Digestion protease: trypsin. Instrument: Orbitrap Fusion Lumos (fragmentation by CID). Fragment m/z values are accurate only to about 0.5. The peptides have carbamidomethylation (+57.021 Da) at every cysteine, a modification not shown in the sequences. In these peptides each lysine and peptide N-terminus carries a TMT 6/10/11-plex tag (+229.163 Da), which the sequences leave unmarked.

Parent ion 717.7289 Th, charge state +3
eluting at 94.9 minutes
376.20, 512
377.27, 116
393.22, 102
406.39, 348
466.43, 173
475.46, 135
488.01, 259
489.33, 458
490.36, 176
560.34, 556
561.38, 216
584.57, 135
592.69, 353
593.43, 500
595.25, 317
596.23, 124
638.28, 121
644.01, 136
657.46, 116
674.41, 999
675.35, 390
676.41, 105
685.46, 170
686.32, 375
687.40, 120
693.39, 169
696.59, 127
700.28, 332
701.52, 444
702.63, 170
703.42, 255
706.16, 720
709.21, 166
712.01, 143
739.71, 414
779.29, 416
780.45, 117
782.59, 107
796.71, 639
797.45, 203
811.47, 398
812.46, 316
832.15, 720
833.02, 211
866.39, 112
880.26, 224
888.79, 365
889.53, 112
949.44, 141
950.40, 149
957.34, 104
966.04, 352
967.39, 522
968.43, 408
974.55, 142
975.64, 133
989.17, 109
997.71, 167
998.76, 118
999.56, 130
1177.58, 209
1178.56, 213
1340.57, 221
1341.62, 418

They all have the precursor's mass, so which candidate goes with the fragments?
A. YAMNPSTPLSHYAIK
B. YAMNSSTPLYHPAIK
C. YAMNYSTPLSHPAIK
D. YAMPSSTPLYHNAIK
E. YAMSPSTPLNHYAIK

D; YAMPSSTPLYHNAIK. Matched b and y ions by option: 11 for A, 14 for B, 12 for C, 21 for D and 16 for E.

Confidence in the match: confident, 99%
Peaks accounted for:
mz,ion
376.20,y1
377.27,y1 isotope
393.22,b1
406.39,y5++
489.33,y2
490.36,y2 isotope
560.34,y3
561.38,y3 isotope
592.69,y8++
595.25,b3
596.23,b3 isotope
674.41,y4
675.35,y4 isotope
712.01,prec-H2O+++
739.71,b11++
779.29,b5 or y12++
796.71,b12++
811.47,y5
832.15,b13++
866.39,b6
888.79,b14++
949.44,b7-H2O
967.39,b7
968.43,b7 isotope
974.55,y6
1177.58,b9
1340.57,b10